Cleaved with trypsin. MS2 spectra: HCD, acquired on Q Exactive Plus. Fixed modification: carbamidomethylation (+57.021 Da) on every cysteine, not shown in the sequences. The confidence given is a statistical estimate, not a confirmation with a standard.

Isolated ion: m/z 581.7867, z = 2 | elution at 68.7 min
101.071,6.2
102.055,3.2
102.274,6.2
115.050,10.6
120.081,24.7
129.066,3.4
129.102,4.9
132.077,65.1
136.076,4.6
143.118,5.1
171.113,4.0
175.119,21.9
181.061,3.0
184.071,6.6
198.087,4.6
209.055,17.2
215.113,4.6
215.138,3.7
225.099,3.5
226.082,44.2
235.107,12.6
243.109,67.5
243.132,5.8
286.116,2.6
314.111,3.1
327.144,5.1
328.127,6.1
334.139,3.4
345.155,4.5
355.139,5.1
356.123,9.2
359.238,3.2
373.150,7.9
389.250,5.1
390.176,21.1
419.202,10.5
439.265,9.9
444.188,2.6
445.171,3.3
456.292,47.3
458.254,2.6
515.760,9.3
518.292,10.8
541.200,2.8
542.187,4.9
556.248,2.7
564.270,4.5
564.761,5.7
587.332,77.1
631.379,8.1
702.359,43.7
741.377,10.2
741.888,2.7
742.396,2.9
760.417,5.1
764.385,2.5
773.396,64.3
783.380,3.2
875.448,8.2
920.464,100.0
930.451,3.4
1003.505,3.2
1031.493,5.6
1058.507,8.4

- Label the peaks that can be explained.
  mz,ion
175.119,y(1)
359.238,y(3)
456.292,y(4)
587.332,y(5)
702.359,y(6)
773.396,y(7)
920.464,y(8)
243.109,b(2)
390.176,b(3)
439.265,y(4)-NH3
1031.493,y(9)-NH3
515.760,y(9)-H2O++
225.099,b(2)-H2O
226.082,b(2)-NH3
373.150,b(3)-NH3
444.188,b(4)-NH3
215.113,a(2)
334.139,internal FAD
101.071,imm Q
120.081,imm F

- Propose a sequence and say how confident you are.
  {"NQFADMPALR": 0.99}

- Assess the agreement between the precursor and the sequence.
  Taking 581.7873 as the calculated m/z, the error equals -1.1 ppm.

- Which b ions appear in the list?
  b2 and b3.